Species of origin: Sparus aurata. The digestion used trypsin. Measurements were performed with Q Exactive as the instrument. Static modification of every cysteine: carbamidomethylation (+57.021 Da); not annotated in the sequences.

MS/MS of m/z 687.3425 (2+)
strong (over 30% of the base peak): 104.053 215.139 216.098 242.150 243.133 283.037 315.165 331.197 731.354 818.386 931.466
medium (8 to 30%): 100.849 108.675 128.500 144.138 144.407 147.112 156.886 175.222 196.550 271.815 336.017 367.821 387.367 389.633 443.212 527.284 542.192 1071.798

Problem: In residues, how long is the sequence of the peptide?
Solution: 13 residues long.

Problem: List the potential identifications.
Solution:
  IEEALSPESSPSK, probability 99%

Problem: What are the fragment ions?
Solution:
y1 147.11
a2 215.14
b2 243.13
y3 331.20
b4 443.21
y7 731.35
y8 818.39
y9 931.47

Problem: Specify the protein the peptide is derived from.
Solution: Adducin 3 (gamma) a (ADD3, A0A671W632), residues 653 to 665.